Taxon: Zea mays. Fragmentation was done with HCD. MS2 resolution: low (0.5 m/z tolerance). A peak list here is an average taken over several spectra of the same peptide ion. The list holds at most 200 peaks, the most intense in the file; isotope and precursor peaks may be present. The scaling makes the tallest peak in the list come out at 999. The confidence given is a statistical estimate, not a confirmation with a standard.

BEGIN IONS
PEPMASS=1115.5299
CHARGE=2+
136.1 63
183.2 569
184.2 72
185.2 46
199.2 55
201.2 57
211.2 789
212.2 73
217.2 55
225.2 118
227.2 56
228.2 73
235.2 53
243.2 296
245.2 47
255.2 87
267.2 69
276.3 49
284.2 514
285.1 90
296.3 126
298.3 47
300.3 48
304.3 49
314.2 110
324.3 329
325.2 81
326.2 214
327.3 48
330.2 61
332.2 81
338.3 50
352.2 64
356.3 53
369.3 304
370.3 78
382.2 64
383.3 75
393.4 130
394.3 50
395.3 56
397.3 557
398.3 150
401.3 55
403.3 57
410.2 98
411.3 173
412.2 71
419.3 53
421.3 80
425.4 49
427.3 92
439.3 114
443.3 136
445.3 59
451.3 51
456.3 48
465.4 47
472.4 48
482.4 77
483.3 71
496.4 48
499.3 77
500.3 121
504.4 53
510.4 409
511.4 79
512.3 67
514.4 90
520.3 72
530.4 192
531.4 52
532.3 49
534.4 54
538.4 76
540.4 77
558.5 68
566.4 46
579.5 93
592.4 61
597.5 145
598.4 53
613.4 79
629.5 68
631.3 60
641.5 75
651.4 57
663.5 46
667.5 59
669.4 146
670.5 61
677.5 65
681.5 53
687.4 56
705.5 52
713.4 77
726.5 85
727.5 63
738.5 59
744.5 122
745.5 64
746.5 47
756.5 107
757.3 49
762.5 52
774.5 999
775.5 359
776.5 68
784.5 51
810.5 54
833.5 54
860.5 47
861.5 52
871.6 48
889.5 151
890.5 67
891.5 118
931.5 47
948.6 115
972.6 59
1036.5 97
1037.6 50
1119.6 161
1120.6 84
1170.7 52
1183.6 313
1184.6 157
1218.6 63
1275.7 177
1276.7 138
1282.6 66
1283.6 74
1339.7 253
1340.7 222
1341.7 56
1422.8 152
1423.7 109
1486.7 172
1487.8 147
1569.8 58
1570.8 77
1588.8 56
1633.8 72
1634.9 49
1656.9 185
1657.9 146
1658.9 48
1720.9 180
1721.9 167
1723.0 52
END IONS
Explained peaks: {"243.2": "y2 +HS", "356.3": "y3 +I", "443.3": "y4 +S", "530.4": "y5 +S", "677.5": "y6 +F", "774.5": "y7 +P", "889.5": "y8 +D", "1036.5": "y9 +M[+15.9949]", "1183.6": "y10 +F", "592.4": "y10++", "1282.6": "y11 +V", "1339.7": "y12 +G", "1486.7": "y13 +F", "1633.8": "y14 +F", "1720.9": "y15 +S", "284.2": "b3 +ADP", "397.3": "b4 +L", "510.4": "b5 +I", "597.5": "b6 +S", "744.5": "b7 +F", "891.5": "b8 +F", "948.6": "b9 +G", "225.2": "y2-H2O", "338.3": "y3-H2O", "756.5": "y7-H2O", "871.6": "y8-H2O", "579.5": "b6-H2O", "726.5": "b7-H2O", "369.3": "a4", "482.4": "a5", "398.3": "b4 13C", "511.4": "b5 13C", "531.4": "y5 13C", "598.4": "b6 13C", "745.5": "b7 13C", "757.3": "y7-H2O 13C", "775.5": "y7 13C", "890.5": "y8 13C", "1037.6": "y9 13C", "1184.6": "y10 13C", "1340.7": "y12 13C", "1487.8": "y13 13C", "1634.9": "y14 13C", "1721.9": "y15 13C"}
Rank 1: ADPLISFFGVFM[+15.9949]DPFSSIHS
ID confidence: very strong, 99%
PTMs: oxidation on M12 | Matched intensity: 45% | Stretches of unproven order: A1-P3, H19-S20